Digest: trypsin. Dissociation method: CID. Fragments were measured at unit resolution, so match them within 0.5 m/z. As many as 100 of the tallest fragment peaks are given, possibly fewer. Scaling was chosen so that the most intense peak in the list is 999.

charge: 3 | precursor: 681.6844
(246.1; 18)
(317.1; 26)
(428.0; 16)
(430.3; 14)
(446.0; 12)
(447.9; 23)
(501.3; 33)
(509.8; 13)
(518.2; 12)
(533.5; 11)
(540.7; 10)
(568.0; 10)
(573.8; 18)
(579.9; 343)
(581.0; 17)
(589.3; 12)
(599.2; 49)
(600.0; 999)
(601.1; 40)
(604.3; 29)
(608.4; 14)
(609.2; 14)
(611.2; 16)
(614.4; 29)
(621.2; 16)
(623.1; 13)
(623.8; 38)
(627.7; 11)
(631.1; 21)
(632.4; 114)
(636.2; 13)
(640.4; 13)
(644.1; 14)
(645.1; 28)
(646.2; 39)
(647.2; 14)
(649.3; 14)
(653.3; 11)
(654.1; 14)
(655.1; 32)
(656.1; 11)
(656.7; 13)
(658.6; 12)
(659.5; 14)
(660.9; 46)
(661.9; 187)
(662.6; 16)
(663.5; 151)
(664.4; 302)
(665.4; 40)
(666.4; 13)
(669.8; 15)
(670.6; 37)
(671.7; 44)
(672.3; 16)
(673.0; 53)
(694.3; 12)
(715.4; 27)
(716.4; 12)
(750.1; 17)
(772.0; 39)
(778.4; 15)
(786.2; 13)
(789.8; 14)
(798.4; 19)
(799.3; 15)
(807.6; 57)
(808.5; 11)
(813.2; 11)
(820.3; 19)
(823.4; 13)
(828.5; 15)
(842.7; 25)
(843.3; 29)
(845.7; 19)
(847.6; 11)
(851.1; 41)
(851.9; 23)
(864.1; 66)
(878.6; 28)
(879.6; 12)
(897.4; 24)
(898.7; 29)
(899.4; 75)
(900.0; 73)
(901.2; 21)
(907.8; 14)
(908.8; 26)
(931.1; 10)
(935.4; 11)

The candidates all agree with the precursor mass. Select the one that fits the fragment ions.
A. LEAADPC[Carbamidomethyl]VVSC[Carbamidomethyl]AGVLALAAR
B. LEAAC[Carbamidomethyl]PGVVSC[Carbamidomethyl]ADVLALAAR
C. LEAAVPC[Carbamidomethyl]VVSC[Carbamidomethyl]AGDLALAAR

The answer is LEAAC[Carbamidomethyl]PGVVSC[Carbamidomethyl]ADVLALAAR, option B. The number of matched b and y ions is 8 for A, 14 for B and 8 for C.

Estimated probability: 99%
Interpreted peaks:
y3 317.1
y5 501.3
y13 2+ 673.0
b14 2+ 715.4
b15 2+ 772.0
b16 2+ 807.6
b17 2+ 864.1
b9 897.4